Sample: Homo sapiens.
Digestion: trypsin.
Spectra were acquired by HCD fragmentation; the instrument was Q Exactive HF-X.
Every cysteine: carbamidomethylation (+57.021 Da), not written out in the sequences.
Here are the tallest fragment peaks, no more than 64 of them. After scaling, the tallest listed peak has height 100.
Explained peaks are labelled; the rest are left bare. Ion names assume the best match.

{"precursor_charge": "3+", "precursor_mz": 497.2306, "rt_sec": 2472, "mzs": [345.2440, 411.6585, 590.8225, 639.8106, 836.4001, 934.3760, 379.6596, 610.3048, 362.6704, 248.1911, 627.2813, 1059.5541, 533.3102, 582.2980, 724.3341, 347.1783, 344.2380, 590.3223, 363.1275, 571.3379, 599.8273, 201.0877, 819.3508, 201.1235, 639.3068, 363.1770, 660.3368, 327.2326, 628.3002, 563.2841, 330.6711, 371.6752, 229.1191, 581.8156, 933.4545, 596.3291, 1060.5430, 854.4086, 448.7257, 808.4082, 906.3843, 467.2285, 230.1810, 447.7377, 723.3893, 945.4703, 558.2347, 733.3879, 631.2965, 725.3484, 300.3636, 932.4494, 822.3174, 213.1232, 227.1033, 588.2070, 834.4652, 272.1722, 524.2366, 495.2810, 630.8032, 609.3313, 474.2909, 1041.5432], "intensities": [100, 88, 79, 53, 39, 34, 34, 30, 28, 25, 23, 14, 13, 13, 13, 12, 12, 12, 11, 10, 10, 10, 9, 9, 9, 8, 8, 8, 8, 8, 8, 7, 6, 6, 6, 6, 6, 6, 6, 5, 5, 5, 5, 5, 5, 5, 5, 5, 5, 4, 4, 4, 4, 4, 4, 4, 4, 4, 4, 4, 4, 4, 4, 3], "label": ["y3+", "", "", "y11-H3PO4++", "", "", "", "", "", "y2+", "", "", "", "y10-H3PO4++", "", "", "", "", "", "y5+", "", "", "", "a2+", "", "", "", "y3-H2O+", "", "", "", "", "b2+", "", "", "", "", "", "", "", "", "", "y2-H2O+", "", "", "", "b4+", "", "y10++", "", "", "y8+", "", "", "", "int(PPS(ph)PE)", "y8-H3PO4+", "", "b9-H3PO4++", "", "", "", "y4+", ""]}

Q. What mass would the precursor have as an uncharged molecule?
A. With 1.00728 as the proton mass, (m/z − 1.00728) × 3 = 1488.670 Da.

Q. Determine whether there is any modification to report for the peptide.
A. Yes; phosphorylation on S3, a heavy SILAC label on R4, phosphorylation on S7 and a SILAC label on K12.

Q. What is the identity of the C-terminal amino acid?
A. K, that is, lysine.

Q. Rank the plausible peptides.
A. IDS(ph)R(+6)PPS(ph)PEPPK(+4) - 99%